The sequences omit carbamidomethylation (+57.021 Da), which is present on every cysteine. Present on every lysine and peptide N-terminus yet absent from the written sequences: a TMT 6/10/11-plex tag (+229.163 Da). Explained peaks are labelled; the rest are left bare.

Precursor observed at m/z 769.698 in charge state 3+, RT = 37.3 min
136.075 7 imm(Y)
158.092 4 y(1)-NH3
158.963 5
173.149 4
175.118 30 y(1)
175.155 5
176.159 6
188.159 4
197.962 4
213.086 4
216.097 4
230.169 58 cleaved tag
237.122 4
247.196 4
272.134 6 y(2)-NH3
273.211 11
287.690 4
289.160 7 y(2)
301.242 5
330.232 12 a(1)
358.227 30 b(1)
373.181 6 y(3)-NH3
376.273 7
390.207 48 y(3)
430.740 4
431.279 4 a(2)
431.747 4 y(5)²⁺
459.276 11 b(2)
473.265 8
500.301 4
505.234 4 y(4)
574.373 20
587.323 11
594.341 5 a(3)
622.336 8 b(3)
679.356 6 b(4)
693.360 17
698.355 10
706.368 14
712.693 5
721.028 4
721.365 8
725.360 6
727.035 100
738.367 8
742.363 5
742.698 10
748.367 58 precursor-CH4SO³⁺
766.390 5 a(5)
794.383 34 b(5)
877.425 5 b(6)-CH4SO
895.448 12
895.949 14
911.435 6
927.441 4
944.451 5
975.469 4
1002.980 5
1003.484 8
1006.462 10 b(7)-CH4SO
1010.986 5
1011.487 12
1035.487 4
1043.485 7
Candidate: QTYGDM[+15.9949]EVEM[+15.9949]KDTNR - 99%
Elemental formula: C89[13C]8H157N23[15N]2O35S2; Monoisotopic mass: 2306.0924 Da; Share of listed intensity explained: 48%; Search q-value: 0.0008; Precursor neutral mass: 2306.072 Da; Order not fixed by the main ion series: M6-M10

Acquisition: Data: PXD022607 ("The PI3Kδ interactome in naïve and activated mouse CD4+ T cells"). Organism(s): Mus musculus. The sample: material: CD4+ T cell blasts; extract: streptavidin affinity purification; mixed: p110δ-AviTag vs control pull-down, unstimulated vs TCR-stimulated. Cleavage enzyme: trypsin. How were the spectra acquired? On Q Exactive Plus, using HCD.